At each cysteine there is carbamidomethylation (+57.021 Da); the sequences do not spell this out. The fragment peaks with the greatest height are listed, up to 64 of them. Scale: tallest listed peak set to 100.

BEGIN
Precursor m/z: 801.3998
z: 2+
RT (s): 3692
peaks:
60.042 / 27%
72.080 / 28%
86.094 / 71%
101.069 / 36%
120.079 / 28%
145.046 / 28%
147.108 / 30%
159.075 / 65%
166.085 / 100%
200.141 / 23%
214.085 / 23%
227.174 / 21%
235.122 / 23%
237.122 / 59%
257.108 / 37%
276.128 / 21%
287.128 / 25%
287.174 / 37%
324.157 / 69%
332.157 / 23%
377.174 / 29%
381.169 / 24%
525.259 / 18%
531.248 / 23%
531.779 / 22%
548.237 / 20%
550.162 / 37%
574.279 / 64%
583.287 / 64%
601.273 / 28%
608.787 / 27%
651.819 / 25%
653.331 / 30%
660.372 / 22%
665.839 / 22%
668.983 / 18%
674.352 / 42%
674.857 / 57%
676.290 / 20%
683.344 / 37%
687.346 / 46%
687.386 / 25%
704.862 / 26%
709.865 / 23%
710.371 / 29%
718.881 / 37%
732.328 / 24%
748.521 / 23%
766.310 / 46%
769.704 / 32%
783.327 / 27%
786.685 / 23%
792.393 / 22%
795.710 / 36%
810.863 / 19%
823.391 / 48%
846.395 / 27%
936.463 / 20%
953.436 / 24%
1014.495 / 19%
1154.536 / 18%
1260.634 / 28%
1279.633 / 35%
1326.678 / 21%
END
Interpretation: VLNNHPQFQSISAF, 0.30 / something unlisted, 0.70
Neutral mass: 1600.785 Da
Marked peaks: 166.085 is y1 | 237.122 is y2 | 324.157 is y3 | 583.287 is b10^2 | 683.344 is b12^2 | 574.279 is b10-18^2 | 1260.634 is b11-18 | 674.352 is b12-18^2 | 709.865 is b13-18^2 | 792.393 is prec-18^2 | 72.080 is immonium V | 86.094 is immonium L/I | 101.069 is immonium Q | 120.079 is immonium F | 674.857 is b12-18^2 M+1 | 710.371 is b13-18^2 M+1

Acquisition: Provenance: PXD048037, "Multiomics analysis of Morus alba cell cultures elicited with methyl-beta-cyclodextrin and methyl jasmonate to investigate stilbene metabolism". The sample was taken from Morus alba. For digestion, trypsin was used. Mass spectrometer 6550 iFunnel Q-TOF LC/MS, fragmentation CID.